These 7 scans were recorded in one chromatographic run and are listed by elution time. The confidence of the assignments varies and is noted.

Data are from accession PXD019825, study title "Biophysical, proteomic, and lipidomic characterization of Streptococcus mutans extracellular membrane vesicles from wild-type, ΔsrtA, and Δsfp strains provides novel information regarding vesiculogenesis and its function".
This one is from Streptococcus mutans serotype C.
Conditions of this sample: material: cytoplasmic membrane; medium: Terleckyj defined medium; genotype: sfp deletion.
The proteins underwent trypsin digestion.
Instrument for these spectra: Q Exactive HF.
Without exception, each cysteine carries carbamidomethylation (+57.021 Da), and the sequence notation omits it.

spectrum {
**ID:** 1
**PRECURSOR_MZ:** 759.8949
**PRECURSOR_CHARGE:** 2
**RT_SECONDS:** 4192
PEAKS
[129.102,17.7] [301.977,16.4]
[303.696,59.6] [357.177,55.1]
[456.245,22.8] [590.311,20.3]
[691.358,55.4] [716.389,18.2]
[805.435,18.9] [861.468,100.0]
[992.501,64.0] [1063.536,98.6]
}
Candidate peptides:
1) ADIGVAMGITGTDVAK | highly likely
PTMs: none
Formula: C64H111N17O23S
Calculated monoisotopic mass: 1517.7759 Da
Annotation:
y6 590.311
y7 691.358
y9 861.468
y10 992.501
y11 1063.536
b4 357.177
b5 456.245
y1-H2O 129.102

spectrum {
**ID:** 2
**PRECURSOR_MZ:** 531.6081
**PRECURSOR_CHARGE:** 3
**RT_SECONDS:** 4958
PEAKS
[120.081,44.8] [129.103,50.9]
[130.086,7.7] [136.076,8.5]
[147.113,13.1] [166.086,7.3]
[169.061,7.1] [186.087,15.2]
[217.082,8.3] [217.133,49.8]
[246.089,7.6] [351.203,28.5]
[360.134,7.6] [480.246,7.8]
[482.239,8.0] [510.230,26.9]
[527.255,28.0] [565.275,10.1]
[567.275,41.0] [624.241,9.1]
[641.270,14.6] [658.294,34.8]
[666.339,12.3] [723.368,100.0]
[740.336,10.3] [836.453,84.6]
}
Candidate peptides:
1) ANLNNMVIGVSEGFK | almost certain
PTMs: none
Formula: C69H113N19O22S
Calculated monoisotopic mass: 1591.8028 Da
Annotation:
y1 147.113
y3 351.203
y4 480.246
y5 567.275
y6 666.339
y7 723.368
y8 836.453
b2 186.087
b5 527.255
b6 658.294
y1-H2O 129.103
y1-NH3 130.086
b2-NH3 169.061
b5-NH3 510.230
b6-NH3 641.270
b7-NH3 740.336
int. SE 217.082
int. NM 246.089
int. NNM 360.134
F immonium 120.081

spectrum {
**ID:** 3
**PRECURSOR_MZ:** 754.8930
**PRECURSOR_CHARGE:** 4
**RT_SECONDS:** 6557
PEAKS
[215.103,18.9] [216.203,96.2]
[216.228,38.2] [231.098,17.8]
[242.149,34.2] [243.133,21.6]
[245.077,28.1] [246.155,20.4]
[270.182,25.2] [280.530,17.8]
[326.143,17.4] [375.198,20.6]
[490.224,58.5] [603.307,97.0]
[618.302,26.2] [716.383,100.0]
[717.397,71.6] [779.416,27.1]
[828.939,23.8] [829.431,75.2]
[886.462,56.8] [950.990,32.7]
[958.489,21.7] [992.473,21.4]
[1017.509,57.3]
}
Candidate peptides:
1) KENM[+15.9949]VQRPLNFALVDEVDSVLIDEAR | highly likely
PTMs: oxidation on M4
Formula: C130H214N36O44S
Calculated monoisotopic mass: 3015.5335 Da
Annotation:
y2 246.155
y3 375.198
y4 490.224
y5 603.307
y6 716.383
y9 1017.509
b5 618.302
b13(2+) 779.416
b14(2+) 828.939
b15(2+) 886.462
b16(2+) 950.990
int. VD 215.103
int. DE 245.077

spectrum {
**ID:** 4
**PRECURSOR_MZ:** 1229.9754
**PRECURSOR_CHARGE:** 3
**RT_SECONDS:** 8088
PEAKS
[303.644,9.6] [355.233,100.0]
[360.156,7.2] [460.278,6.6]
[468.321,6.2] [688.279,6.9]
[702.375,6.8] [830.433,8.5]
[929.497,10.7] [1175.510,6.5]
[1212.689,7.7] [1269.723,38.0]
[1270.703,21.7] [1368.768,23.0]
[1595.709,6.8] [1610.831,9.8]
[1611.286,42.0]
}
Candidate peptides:
1) ILQLPFDAQEASEAEKEYTGVVGGLLVQNQDVVK | highly likely
PTMs: none
Formula: C164H263N41O55
Calculated monoisotopic mass: 3686.9043 Da
Annotation:
y4 460.278
y6 702.375
y7 830.433
y8 929.497
y11 1212.689
y12 1269.723
y13 1368.768
y30(2+) 1610.831
b3 355.233
b4 468.321
int. PFD 360.156

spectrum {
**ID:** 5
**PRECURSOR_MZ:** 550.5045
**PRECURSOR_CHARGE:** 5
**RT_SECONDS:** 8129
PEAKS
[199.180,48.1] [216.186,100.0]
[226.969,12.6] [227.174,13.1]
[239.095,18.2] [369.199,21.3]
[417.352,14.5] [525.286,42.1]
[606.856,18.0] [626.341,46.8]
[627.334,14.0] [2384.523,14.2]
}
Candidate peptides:
1) ILLDDLIHLDIIKSYDEITGVGHR | about even
Annotation:
y3 369.199
y5 525.286
y6 626.341
b2 227.174
a2 199.180

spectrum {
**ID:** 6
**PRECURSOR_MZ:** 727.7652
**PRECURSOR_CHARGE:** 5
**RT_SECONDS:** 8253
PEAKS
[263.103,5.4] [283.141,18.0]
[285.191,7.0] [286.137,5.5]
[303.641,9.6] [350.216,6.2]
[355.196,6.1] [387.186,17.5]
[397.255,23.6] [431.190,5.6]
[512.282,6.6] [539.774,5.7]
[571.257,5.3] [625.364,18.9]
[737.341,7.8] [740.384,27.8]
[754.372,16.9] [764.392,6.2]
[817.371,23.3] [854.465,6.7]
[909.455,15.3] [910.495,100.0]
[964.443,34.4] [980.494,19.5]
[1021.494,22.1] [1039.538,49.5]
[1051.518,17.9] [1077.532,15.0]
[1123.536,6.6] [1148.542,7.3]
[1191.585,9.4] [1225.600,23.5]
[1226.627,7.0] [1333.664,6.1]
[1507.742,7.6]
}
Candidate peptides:
1) AMVETGIDFLAAGIGNIHGPYPANWEGLDLDHLK | highly likely
PTMs: none
Formula: C165H248N42O49S
Calculated monoisotopic mass: 3633.7926 Da
Annotation:
y3 397.255
y4 512.282
y5 625.364
y6 740.384
y8 910.495
y9 1039.538
y10 1225.600
y13 1507.742
y13(2+) 754.372
y20(2+) 1123.536
b4 431.190
b8 817.371
b9 964.443
b10 1077.532
b11 1148.542
b6-H2O 571.257
p(4+) 909.455
int. DF 263.103
int. PAN 283.141
int. GID 286.137
int. VETG 387.186

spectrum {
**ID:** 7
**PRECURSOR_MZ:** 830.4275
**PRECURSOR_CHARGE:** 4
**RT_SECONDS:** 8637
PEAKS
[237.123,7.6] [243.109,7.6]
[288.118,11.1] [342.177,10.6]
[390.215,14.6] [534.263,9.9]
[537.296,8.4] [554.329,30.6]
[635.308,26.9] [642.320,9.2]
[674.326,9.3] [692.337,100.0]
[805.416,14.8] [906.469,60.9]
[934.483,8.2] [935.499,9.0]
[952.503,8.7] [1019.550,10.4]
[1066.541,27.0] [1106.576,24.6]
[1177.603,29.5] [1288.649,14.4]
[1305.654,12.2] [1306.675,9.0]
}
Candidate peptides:
1) VLVNQPDSVGGIGDVYTDALQASLTLGTGSWGK | highly likely
PTMs: none
Formula: C146H232N38O50
Calculated monoisotopic mass: 3317.6780 Da
Annotation:
y3 390.215
y5 534.263
y6 635.308
y7 692.337
y8 805.416
y9 906.469
y10 1019.550
y11 1106.576
y12 1177.603
y13 1305.654
b5 554.329
b9 952.503
b11 1066.541
y7-H2O 674.326
y13-NH3 1288.649
b5-NH3 537.296
b9-H2O 934.483
b9-NH3 935.499
int. NQ 243.109
int. TDA 288.118
int. VNQ 342.177